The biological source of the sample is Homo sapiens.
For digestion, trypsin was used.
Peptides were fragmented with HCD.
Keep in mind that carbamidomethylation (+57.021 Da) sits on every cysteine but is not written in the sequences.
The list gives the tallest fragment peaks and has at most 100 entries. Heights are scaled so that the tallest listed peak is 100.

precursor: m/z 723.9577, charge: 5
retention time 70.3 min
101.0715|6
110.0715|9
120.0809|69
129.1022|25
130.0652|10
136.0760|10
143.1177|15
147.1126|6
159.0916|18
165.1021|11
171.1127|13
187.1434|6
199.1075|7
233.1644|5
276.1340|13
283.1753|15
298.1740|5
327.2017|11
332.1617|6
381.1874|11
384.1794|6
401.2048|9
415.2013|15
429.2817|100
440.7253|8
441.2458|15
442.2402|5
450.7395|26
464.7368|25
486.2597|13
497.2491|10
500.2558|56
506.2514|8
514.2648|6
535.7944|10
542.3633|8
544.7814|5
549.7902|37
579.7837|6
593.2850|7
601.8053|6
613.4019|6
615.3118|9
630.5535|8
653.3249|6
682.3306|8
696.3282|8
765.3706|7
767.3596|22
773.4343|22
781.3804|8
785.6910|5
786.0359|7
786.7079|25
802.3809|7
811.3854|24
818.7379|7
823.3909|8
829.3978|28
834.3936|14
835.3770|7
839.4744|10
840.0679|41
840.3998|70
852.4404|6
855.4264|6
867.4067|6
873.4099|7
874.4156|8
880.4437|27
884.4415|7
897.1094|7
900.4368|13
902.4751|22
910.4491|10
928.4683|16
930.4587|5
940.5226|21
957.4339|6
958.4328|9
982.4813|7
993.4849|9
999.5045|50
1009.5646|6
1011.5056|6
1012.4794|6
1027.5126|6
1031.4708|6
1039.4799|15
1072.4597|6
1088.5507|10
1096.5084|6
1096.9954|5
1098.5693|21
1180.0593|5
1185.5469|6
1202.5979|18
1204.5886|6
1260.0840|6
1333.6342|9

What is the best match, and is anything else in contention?
* KDHPFGFVAVPTKNPDGTM[Oxidation]NLMNWECAIPGKK, probability 90%
* KDHPFGFVAVPTKNPDGTMNLM[Oxidation]NWECAIPGKK, probability 10%
Localization is not certain.

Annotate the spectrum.
110.0715 [immonium H], 120.0809 [immonium F], 129.1022 [y1-18], 143.1177 [int(VA-28)], 147.1126 [y1], 159.0916 [immonium W], 171.1127 [int(VA)], 199.1075 [int(PT)], 283.1753 [int(PGK)], 298.1740 [int(VPT)], 327.2017 [int(PTK)], 381.1874 [b3], 415.2013 [b7^2], 429.2817 [y4], 441.2458 [int(PTKN)], 464.7368 [b8^2], 500.2558 [b9^2], 542.3633 [y5], 544.7814 [y9^2], 549.7902 [b10^2], 593.2850 [y10-17^2], 601.8053 [y10^2], 613.4019 [y6], 653.3249 [int(PTKNPD)], 682.3306 [b6], 773.4343 [y7], 811.3854 [b7-18], 829.3978 [b7], 840.0679 [y22^3], 840.3998 [y22^3 M+1], 902.4751 [y8], 910.4491 [b8-18], 928.4683 [b8], 982.4813 [b9-17], 999.5045 [b9], 1039.4799 [y18^2], 1088.5507 [y9], 1096.5084 [y19^2], 1098.5693 [b10], 1202.5979 [y10], 1333.6342 [y11]

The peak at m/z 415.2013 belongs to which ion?
The peak at m/z 415.2013 belongs to b7^2, i.e. the first 7 residues (KDHPFGF), charge 2+.

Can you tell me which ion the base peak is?
m/z 429.2817 represents y4, namely the last 4 residues (PGKK), charge 1+.